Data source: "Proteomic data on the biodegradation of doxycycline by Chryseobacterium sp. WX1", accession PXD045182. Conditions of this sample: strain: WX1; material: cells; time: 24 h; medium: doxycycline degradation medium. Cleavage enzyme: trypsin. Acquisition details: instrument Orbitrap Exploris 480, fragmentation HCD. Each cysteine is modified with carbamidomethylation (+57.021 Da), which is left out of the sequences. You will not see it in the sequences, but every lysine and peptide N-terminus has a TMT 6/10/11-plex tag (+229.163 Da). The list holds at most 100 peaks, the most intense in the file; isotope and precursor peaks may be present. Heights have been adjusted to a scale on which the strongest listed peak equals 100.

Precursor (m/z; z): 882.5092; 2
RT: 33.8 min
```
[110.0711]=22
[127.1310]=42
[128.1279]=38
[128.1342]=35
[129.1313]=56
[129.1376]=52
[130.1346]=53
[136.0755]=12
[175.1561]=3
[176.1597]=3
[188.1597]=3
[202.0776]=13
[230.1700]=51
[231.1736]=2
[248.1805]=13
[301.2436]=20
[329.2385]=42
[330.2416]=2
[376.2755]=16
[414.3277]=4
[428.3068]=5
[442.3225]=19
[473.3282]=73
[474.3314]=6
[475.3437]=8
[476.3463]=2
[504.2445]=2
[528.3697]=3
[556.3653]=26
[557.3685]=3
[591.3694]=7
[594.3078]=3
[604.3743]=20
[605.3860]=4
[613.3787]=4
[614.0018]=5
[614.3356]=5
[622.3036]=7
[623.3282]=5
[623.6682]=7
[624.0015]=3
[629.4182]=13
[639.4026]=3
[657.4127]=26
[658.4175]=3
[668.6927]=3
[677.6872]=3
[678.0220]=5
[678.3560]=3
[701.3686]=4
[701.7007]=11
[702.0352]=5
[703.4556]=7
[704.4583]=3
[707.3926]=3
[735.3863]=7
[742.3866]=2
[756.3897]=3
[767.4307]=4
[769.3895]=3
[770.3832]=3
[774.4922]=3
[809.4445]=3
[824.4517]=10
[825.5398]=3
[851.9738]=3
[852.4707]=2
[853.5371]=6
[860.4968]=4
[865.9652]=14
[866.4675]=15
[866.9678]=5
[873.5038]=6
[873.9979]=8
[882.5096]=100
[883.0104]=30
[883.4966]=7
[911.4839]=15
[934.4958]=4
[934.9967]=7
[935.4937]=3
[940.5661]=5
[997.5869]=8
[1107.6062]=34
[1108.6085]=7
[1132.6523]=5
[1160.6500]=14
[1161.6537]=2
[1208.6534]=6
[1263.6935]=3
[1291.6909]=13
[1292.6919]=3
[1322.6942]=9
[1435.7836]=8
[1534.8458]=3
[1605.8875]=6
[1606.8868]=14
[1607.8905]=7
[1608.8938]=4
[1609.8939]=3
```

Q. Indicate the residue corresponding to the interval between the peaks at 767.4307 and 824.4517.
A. The distance between the peaks is 57.0210, which fits the residue mass of glycine (G), 57.0215.

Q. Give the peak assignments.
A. 376.28 y1 +K, 473.33 y2 +P, 604.37 y3 +M, 767.43 y4 +Y, 824.45 y5 +G, 911.48 y6 +S, 1107.61 y8 +PV, 1208.65 y9 +T, 1322.69 y10 +N, 1435.78 y11 +I, 329.24 b1 +V, 442.32 b2 +I, 556.37 b3 +N, 657.41 b4 +T, 853.54 b6 +PV, 940.57 b7 +S, 997.59 b8 +G, 1160.65 b9 +Y, 1291.69 b10 +M, 639.40 b4-H2O, 301.24 a1, 414.33 a2, 528.37 a3, 629.42 a4, 825.54 a6, 1132.65 a9, 1263.69 a10, 873.50 precursor-H2O++, 874.00 precursor-NH3++, 882.51 precursor++, 504.24 internal-PVSGY, 136.08 Imm-Y, 230.17 intact tag, 127.13 reporter ion, 128.13 reporter ion, 128.13 reporter ion, 129.13 reporter ion, 129.14 reporter ion, 130.13 reporter ion, 231.17 intact tag M+1, 330.24 b1 M+1, 474.33 y2 M+1, 557.37 b3 M+1, 658.42 b4 M+1, 883.01 precursor++ M+1, 1108.61 y8 M+1, 1161.65 b9 M+1, 1292.69 b10 M+1

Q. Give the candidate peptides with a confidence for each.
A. VINTPVSGYMPK
Posterior probability: 99%

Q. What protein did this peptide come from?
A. Protein-disulfide reductase (EG352_12765, A0AAD0YX59, Chryseobacterium indologenes), residues 660 to 671; the same sequence is also encoded elsewhere (other genes: 1).

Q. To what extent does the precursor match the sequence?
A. The calculated value is m/z 882.5101, and the resulting error is -1.1 ppm.

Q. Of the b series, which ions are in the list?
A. b1, b2, b3, b4, b6, b7, b8, b9 and b10.

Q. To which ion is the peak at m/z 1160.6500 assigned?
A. m/z: 1160.6500 | Ion: b9 | Description: the first 9 residues (VINTPVSGY), charge 1+